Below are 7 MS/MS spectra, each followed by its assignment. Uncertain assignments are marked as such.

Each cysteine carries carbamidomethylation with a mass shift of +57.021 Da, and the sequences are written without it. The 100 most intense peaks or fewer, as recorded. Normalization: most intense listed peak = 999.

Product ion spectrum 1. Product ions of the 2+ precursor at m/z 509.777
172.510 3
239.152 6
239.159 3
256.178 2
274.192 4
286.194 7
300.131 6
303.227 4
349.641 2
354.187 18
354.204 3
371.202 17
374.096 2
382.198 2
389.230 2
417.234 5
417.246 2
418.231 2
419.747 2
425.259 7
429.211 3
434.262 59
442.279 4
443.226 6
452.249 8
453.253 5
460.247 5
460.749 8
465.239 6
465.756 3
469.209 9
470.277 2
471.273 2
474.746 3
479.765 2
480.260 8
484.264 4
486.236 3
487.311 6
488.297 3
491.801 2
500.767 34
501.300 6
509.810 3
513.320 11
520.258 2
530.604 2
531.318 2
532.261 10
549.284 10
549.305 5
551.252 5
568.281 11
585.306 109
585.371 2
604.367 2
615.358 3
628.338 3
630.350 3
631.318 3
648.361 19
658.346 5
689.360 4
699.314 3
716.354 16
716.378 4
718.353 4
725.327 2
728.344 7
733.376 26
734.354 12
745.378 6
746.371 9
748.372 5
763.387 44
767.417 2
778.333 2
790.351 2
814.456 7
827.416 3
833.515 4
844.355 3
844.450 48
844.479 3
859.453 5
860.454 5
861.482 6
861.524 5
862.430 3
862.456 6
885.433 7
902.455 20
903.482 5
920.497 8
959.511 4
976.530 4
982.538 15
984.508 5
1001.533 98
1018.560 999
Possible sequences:
  VRDVDMKR [confident, 99%]
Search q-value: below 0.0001
Peak annotations:
- 434.262: y(3)
- 549.284: y(4)
- 648.361: y(5)
- 763.387: y(6)
- 382.198: y(6)^2
- 460.247: y(7)^2
- 256.178: b(2)
- 371.202: b(3)
- 470.277: b(4)
- 585.306: b(5)
- 716.354: b(6)
- 844.450: b(7)
- 286.194: y(2)-NH3
- 417.234: y(3)-NH3
- 532.261: y(4)-NH3
- 630.350: y(5)-H2O
- 745.378: y(6)-H2O
- 746.371: y(6)-NH3
- 902.455: y(7)-NH3
- 239.152: b(2)-NH3
- 354.187: b(3)-NH3
- 568.281: b(5)-NH3
- 699.314: b(6)-NH3
- 827.416: b(7)-NH3
- 1018.560: precursor
- 486.236: int RDVD

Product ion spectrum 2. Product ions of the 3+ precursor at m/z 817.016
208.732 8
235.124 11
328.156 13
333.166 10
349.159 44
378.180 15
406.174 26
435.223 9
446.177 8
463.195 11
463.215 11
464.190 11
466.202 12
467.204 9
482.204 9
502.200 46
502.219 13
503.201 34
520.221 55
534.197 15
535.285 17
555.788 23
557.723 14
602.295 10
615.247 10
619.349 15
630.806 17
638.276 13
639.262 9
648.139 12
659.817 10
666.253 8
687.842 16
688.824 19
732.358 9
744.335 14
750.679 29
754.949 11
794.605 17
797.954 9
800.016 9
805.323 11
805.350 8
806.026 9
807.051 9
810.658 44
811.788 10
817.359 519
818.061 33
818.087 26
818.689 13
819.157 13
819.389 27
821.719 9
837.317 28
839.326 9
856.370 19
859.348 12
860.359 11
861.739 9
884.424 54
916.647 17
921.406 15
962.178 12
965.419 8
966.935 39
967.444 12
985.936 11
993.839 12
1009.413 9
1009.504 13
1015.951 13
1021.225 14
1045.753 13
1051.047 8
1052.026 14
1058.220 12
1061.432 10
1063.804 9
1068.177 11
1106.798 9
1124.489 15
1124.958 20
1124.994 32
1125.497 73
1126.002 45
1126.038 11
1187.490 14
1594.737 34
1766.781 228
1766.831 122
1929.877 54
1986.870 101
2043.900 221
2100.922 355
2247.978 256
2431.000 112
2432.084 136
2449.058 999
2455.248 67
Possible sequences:
  SNFGGGYGDGYGGGHGGGYGGPGGPYK [tentative, 60%]
Peak annotations:
- 1009.504: y(11)
- 602.295: y(13)^2
- 630.806: y(14)^2
- 1594.737: y(18)
- 1766.781: y(20)
- 1929.877: y(21)
- 965.419: y(21)^2
- 1986.870: y(22)
- 2043.900: y(23)
- 2100.922: y(24)
- 2247.978: y(25)
- 1124.489: y(25)^2
- 349.159: b(3)
- 406.174: b(4)
- 463.195: b(5)
- 520.221: b(6)
- 859.348: b(19)^2
- 446.177: b(5)-NH3
- 502.200: b(6)-H2O
- 666.253: b(7)-NH3
- 837.317: b(9)-H2O
- 1061.432: b(25)-H2O^2
- 378.180: a(4)
- 2449.058: precursor
- 1124.994: y(25)^2 isotope
- 1125.497: y(25)^2 2nd isotope
- 1126.002: y(25)^2 3rd isotope

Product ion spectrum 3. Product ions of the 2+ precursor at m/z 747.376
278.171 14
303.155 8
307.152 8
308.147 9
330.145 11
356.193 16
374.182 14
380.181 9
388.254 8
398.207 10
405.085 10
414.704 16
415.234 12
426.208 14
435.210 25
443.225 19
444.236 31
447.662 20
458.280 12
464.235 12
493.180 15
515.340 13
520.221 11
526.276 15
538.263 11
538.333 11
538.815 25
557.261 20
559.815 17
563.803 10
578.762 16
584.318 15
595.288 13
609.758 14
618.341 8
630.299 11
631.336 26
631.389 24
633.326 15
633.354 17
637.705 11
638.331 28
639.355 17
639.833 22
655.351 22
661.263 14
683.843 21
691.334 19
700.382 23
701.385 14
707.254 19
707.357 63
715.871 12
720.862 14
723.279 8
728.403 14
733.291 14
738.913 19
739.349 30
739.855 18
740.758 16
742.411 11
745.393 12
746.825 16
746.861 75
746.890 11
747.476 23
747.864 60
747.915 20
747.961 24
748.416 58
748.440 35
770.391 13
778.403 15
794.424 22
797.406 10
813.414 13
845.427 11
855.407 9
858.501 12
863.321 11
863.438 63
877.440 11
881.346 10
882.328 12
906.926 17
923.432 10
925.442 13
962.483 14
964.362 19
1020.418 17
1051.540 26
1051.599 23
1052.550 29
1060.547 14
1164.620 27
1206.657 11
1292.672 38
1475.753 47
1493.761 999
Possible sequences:
  SNQLKEYPVGACK [fairly confident, 90%]
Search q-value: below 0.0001
Peak annotations:
- 307.152: y(2)
- 435.210: y(4)
- 631.336: y(6)
- 923.432: y(8)
- 1051.540: y(9)
- 526.276: y(9)^2
- 1164.620: y(10)
- 1292.672: y(11)
- 330.145: b(3)
- 443.225: b(4)
- 700.382: b(6)
- 863.438: b(7)
- 638.331: y(11)-NH3^2
- 426.208: b(4)-NH3
- 845.427: b(7)-H2O
- 415.234: a(4)
- 1493.761: precursor
- 701.385: b(6) isotope
- 1052.550: y(9) isotope

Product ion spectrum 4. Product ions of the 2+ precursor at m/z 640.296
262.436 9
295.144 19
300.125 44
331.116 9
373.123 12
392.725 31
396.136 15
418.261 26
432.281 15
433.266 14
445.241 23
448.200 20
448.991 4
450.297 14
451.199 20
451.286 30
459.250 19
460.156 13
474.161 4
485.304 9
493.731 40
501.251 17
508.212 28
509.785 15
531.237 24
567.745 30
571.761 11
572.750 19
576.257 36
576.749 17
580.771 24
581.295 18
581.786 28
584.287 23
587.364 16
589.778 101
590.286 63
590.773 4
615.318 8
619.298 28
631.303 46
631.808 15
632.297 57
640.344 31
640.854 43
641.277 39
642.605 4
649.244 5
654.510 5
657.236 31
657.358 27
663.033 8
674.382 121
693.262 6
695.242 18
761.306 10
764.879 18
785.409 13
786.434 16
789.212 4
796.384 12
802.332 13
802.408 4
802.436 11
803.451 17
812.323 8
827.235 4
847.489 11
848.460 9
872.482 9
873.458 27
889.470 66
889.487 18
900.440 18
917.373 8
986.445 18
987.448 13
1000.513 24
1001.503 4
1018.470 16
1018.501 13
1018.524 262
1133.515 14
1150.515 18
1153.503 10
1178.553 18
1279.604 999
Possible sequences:
  TCESQSHRFK [confident, 99%]
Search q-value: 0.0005; Protein: Defensin-like protein 2 (PDF2.2, Q39182); Protein positions: 32-41; Protein's organism: Arabidopsis thaliana
Peak annotations:
- 674.382: y(5)
- 802.436: y(6)
- 889.470: y(7)
- 445.241: y(7)^2
- 1018.501: y(8)
- 1178.553: y(9)
- 589.778: y(9)^2
- 693.262: b(6)
- 433.266: y(3)-NH3
- 657.358: y(5)-NH3
- 785.409: y(6)-NH3
- 392.725: y(6)-H2O^2
- 1000.513: y(8)-H2O
- 1001.503: y(8)-NH3
- 501.251: y(8)-NH3^2
- 580.771: y(9)-H2O^2
- 373.123: b(3)-H2O
- 460.156: b(4)-H2O
- 812.323: b(7)-H2O
- 631.303: precursor-H2O^2
- 1279.604: precursor
- 631.808: precursor-H2O^2 isotope

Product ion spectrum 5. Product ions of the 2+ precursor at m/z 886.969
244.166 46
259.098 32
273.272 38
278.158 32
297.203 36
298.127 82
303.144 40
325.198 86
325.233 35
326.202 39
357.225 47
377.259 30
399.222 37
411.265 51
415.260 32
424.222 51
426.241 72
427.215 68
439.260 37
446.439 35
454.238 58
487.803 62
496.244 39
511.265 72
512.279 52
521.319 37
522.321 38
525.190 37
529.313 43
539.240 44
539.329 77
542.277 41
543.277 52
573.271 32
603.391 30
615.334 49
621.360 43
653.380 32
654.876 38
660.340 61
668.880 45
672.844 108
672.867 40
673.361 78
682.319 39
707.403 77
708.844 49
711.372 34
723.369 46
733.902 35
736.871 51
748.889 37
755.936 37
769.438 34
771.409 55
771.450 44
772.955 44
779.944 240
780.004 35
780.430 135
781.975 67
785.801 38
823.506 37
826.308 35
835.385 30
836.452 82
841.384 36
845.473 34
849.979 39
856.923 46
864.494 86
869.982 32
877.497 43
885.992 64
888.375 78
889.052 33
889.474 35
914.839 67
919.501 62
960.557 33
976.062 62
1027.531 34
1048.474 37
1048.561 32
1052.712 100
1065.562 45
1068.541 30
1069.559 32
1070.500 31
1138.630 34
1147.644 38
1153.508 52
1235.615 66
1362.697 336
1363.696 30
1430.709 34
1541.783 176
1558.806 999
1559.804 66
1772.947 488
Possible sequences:
  TLPVQWENSDILVMK [confident, 99%]
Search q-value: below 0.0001
Peak annotations:
- 278.158: y(2)
- 603.391: y(5)
- 919.501: y(8)
- 1048.561: y(9)
- 1362.697: y(11)
- 1558.806: y(13)
- 836.452: y(14)^2
- 411.265: b(4)
- 539.329: b(5)
- 672.844: y(11)-H2O^2
- 1541.783: y(13)-NH3
- 771.409: y(13)-NH3^2
- 521.319: b(5)-H2O
- 707.403: b(6)-H2O
- 1153.508: b(10)-NH3
- 1772.947: precursor
- 1363.696: y(11) isotope
- 1559.804: y(13) isotope

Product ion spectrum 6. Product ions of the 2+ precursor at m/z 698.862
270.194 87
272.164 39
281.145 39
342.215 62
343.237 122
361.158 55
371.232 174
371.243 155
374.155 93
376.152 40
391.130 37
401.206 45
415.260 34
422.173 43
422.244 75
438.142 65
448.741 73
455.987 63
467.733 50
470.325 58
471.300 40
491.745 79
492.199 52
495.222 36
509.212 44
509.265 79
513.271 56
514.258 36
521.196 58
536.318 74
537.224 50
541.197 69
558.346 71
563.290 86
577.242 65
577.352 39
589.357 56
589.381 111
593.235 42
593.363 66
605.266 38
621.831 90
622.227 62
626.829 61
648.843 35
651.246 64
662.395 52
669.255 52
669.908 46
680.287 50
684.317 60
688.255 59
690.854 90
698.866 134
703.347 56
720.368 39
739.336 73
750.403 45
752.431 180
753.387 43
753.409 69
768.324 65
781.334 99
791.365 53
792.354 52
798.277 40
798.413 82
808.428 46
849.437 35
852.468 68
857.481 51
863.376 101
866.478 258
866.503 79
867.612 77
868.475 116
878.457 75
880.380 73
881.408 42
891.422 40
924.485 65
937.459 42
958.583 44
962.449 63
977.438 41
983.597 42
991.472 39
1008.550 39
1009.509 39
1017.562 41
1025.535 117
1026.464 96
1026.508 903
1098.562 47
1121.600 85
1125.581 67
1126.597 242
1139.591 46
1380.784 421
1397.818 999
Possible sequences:
  TGLVCNYTELVK [fairly confident, 90%]
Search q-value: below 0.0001
Peak annotations:
- 589.357: y(5)
- 752.431: y(6)
- 866.478: y(7)
- 1026.508: y(8)
- 1125.581: y(9)
- 563.290: y(9)^2
- 272.164: b(3)
- 371.232: b(4)
- 849.437: y(7)-NH3
- 791.365: b(7)-NH3
- 891.422: b(8)-H2O
- 343.237: a(4)
- 374.155: int VCN
- 537.224: int VCNY

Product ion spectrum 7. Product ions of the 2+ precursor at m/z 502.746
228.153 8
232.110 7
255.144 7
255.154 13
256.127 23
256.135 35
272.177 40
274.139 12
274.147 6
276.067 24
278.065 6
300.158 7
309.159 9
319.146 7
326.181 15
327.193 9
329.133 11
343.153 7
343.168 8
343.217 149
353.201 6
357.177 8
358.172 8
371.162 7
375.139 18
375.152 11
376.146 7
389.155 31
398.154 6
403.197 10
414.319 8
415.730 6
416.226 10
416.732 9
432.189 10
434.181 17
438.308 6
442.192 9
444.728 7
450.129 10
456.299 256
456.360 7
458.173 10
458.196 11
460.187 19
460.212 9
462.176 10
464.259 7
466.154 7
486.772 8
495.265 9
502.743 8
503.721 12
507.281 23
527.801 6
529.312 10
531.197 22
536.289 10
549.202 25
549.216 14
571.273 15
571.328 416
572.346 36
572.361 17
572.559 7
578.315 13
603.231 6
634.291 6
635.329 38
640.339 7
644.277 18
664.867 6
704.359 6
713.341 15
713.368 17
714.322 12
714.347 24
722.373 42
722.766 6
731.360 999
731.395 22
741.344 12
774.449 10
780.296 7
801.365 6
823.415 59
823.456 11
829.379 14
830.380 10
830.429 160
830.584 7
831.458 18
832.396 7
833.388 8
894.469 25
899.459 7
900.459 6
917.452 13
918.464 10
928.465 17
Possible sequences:
  SSVCDIAPR [confident, 99%]
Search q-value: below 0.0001
Peak annotations:
- 272.177: y(2)
- 343.217: y(3)
- 456.299: y(4)
- 571.328: y(5)
- 731.360: y(6)
- 830.429: y(7)
- 917.452: y(8)
- 274.139: b(3)
- 434.181: b(4)
- 549.202: b(5)
- 255.144: y(2)-NH3
- 326.181: y(3)-NH3
- 713.341: y(6)-H2O
- 714.322: y(6)-NH3
- 357.177: y(6)-H2O^2
- 899.459: y(8)-H2O
- 256.127: b(3)-H2O
- 531.197: b(5)-H2O
- 644.277: b(6)-H2O
- 276.067: int CD
- 300.158: int DIA
- 375.139: int VCD
- 389.155: int CDI
- 376.146: int VCD isotope
- 900.459: y(8)-H2O isotope

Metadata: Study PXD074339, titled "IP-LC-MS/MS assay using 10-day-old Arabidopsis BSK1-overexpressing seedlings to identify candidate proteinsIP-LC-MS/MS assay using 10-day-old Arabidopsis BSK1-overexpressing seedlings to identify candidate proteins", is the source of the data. Sample origin: Arabidopsis thaliana. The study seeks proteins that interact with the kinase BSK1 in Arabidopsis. Recorded for this sample: material: seedlings; time: 10 days; extract: anti-GFP immunoprecipitation. Digestion enzyme: trypsin. These are CID spectra acquired on timsTOF Pro.